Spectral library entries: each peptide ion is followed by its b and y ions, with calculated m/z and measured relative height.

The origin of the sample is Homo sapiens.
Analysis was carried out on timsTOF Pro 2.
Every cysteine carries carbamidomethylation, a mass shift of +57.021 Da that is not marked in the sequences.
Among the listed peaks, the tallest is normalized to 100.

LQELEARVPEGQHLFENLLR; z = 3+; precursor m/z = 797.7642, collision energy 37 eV
371.193 [73] <b3>
515.330 [26] <y4>
521.296 [100] <y8^2+>
585.325 [77] <y9^2+>
613.319 [65] <b5>
613.836 [12] <y10^2+>
684.356 [29] <b6>
726.883 [83] <y12^2+>
744.384 [55] <b13^2+>
791.441 [27] <y6>
800.926 [35] <b14^2+>
840.457 [43] <b7>
889.987 [81] <y15^2+>
904.525 [32] <y7>
938.981 [40] <b16^2+>
954.508 [12] <y16^2+>
1011.050 [38] <y17^2+>
1041.584 [43] <y8>
1075.571 [14] <y18^2+>
1165.621 [56] <b10>
1350.701 [32] <b12>
1355.707 [29] <y11>

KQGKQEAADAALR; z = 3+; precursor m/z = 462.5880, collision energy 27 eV
257.161 [34] <b2>
285.672 [32] <b5^2+>
288.203 [36] <y2>
314.182 [16] <b3>
344.193 [20] <y7^2+>
359.240 [38] <y3>
430.277 [47] <y4>
442.277 [50] <b4>
514.262 [19] <b10^2+>
536.791 [30] <y10^2+>
545.304 [100] <y5>
616.341 [31] <y6>
687.378 [35] <y7>
699.378 [18] <b6>
770.416 [24] <b7>
816.421 [36] <y8>
841.453 [22] <b8>
944.480 [24] <y9>

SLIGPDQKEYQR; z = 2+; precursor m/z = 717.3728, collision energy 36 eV
201.123 [56] <b2>
314.207 [37] <b3>
371.229 [56] <b4>
466.241 [68] <y3>
851.437 [42] <y6>
966.464 [39] <y7>
1063.517 [18] <y8>
1120.538 [100] <y9>
1233.622 [19] <y10>

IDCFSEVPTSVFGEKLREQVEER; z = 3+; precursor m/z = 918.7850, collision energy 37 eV
389.149 [82] <b3>
593.831 [88] <y9^2+>
623.249 [54] <b5>
752.292 [37] <b6>
851.360 [40] <b7>
952.497 [19] <y16^2+>
1002.031 [58] <y17^2+>
1066.553 [79] <y18^2+>
1110.069 [19] <y19^2+>
1263.618 [100] <y21^2+>
1321.132 [84] <y22^2+>

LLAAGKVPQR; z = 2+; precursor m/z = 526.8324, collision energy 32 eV
227.175 [45] <b2>
400.230 [100] <y3>
499.299 [77] <y4>
627.394 [62] <y5>
684.415 [35] <y6>
755.452 [60] <y7>
826.489 [49] <y8>
939.573 [7] <y9>

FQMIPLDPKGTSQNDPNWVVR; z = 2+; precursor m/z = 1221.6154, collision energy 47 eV
373.256 [36] <y3>
407.175 [76] <b3>
520.259 [100] <b4>
770.431 [17] <y6>
845.423 [36] <b7>
1597.808 [40] <y14>

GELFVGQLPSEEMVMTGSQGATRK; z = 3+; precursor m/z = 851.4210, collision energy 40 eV
300.155 [38] <b3>
447.224 [41] <b4>
475.299 [49] <y4>
532.320 [100] <y5>
546.292 [78] <b5>
603.314 [20] <b6>
731.372 [51] <b7>
854.903 [16] <y16^2+>
905.480 [38] <y9>
1003.985 [43] <y19^2+>
1036.520 [61] <y10>
1053.520 [34] <y20^2+>

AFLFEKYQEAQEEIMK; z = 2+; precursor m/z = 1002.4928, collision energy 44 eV
278.153 [40] <y2>
332.197 [47] <b3>
479.265 [74] <b4>
520.280 [49] <y4>
608.308 [46] <b5>
649.323 [100] <y5>
736.403 [63] <b6>
848.418 [42] <y7>
899.466 [67] <b7>
1105.519 [21] <y9>
1156.567 [37] <b9>
1268.583 [53] <y10>
1396.678 [53] <y11>

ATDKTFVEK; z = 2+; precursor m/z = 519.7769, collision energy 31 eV
276.155 [100] <y2>
375.224 [78] <y3>
416.214 [55] <b4>
517.262 [71] <b5>
522.292 [69] <y4>
623.340 [73] <y5>
664.330 [44] <b6>
751.435 [85] <y6>
763.398 [56] <b7>
866.462 [22] <y7>
967.509 [18] <y8>

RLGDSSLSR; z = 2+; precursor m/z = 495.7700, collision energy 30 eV
175.119 [57] <y1>
327.214 [42] <b3>
375.235 [17] <y3>
442.241 [85] <b4>
462.267 [9] <y4>
529.273 [18] <b5>
549.299 [100] <y5>
616.305 [27] <b6>
664.326 [7] <y6>
721.348 [72] <y7>
729.389 [35] <b7>
816.421 [19] <b8>
834.432 [90] <y8>

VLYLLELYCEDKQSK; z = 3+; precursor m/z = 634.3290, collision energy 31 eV
490.298 [36] <y4>
529.235 [18] <y8^2+>
585.777 [34] <y9^2+>
650.298 [26] <y10^2+>
706.840 [35] <y11^2+>
844.914 [100] <y13^2+>
894.399 [31] <y7>
1170.546 [19] <y9>
1299.589 [35] <y10>
1412.673 [8] <y11>